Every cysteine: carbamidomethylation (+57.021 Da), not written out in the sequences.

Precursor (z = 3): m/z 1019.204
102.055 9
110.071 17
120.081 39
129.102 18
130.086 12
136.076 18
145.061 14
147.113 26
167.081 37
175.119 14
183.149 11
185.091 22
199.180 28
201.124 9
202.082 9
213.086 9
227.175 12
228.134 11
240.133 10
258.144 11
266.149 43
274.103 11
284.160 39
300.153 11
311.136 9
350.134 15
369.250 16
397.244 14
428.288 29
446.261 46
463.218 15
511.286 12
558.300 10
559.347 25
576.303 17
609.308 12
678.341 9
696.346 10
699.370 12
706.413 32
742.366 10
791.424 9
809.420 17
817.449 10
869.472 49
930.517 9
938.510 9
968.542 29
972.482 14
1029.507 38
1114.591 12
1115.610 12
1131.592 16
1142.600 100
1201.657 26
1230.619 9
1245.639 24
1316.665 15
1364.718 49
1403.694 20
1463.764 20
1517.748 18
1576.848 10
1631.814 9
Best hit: GFPVAHSIYGIPSVINSANYVYFLGLEK (99%)
Modified residues: none | Molecular formula: C146H215N33O39 | From protein: Geranylgeranyl pyrophosphate synthase (GGPS1, O95749) | Protein's organism: Homo sapiens
Labelled peaks: 147.113 = y(1) +K | 446.261 = y(4) +GLE | 559.347 = y(5) +L | 706.413 = y(6) +F | 869.472 = y(7) +Y | 968.542 = y(8) +V | 1131.592 = y(9) +Y | 1245.639 = y(10) +N | 1316.665 = y(11) +A | 1403.694 = y(12) +S | 1517.748 = y(13) +N | 609.308 = b(6) | 696.346 = b(7) +S | 809.420 = b(8) +I | 972.482 = b(9) +Y | 1029.507 = b(10) +G | 1142.600 = b(11) +I | 129.102 = y(1)-H2O | 130.086 = y(1)-NH3 | 258.144 = y(2)-H2O | 1114.591 = y(9)-NH3 | 678.341 = b(7)-H2O | 791.424 = b(8)-H2O | 167.081 = int. PS-H2O | 185.091 = int. PS | 202.082 = int. NS | 228.134 = int. IN | 266.149 = int. PSV-H2O | 284.160 = int. PSV | 300.153 = int. GLE | 311.136 = int. YF | 397.244 = int. IPSV | 511.286 = int. PSVIN | 102.055 = immonium E | 110.071 = immonium H | 120.081 = immonium F | 136.076 = immonium Y

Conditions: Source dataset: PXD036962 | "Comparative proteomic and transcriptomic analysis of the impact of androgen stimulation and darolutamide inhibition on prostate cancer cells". Sample species: Homo sapiens. The sample: strain: VCaP; material: prostate cancer cell line. Protease used: trypsin. Setup: Q Exactive Plus, HCD.